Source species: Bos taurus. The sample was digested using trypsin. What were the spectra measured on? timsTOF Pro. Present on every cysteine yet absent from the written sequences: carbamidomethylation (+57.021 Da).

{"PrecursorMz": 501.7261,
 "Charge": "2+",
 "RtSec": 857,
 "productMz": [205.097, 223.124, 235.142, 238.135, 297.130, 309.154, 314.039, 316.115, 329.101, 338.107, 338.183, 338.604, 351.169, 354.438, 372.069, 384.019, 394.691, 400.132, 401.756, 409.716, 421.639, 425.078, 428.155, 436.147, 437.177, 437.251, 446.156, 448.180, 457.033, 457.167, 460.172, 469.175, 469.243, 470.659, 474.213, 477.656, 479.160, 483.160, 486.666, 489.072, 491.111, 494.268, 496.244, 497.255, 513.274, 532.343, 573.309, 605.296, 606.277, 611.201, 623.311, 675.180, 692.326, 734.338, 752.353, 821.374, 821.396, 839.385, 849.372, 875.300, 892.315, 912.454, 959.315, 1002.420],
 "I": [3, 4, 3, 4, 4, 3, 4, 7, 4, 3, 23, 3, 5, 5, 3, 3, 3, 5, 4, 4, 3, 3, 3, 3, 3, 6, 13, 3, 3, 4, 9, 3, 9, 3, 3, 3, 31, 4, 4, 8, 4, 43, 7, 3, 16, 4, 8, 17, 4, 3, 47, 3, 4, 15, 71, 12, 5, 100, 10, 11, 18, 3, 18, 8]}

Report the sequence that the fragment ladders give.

Precursor m/z 501.7261 at 2+ works out to 1001.438 Da neutral mass.

From a start of water plus a proton (19.018), the y ions read from the C-terminal end:
y2 338.183: +319.165 = tentatively R + Y, order unknown
y3 437.251: +99.068 = V
y4 494.268: +57.017 = G
y5 623.311: +129.043 = E
y6 752.353: +129.042 = E
y7 839.385: +87.032 = S
Mass difference, last y ion to MH+: 163.06 = Y

Reading, N- to C-terminus: YSEEGV<gap 319.165> (unresolved stretches are given as masses).

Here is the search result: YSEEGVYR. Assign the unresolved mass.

319.165 Da is YR, whose residues add up to 319.164.
The whole peptide comes to 1001.445 Da, against 1001.438 measured.

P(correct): 99%
Annotation: 338.18 = y2 | 437.25 = y3 | 494.27 = y4 | 623.31 = y5 | 752.35 = y6 | 839.39 = y7 | 605.30 = y5-18 | 606.28 = y5-17 | 734.34 = y6-18 | 821.37 = y7-18